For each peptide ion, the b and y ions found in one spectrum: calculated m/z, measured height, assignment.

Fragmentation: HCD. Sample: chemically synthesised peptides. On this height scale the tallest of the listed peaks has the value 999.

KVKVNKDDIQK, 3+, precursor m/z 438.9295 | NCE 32
147.11: 999 [y1]
228.17: 457 [b2]
275.17: 327 [y2]
388.26: 406 [y3]
406.75: 64 [b7^2]
430.73: 137 [y7^2]
464.27: 419 [b8^2]
480.26: 120 [y8^2]
503.28: 489 [y4]
520.81: 210 [b9^2]
544.31: 695 [y9^2]
569.38: 206 [b5]
584.84: 72 [b10^2]
593.84: 841 [y10^2]
618.31: 790 [y5]
746.40: 255 [y6]
860.45: 418 [y7]
927.53: 83 [b8]
959.52: 648 [y8]

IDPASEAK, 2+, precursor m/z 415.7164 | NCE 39
147.11: 514 [y1]
218.15: 999 [y2]
229.12: 346 [b2]
301.66: 447 [y6^2]
326.17: 10 [b3]
347.19: 255 [y3]
434.22: 855 [y4]
505.26: 977 [y5]
602.31: 721 [y6]
717.34: 78 [y7]

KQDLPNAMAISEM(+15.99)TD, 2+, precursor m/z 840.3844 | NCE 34
134.04: 167 [y1]
235.09: 811 [y2]
257.16: 148 [b2]
372.19: 236 [b3]
382.13: 764 [y3]
384.21: 309 [b7^2]
449.73: 88 [b8^2]
485.27: 671 [b4]
511.17: 82 [y4]
598.20: 134 [y5]
696.37: 207 [b6]
767.40: 588 [b7]
898.45: 561 [b8]
969.48: 999 [b9]
1082.57: 528 [b10]
1169.60: 93 [b11]
1195.50: 76 [y11]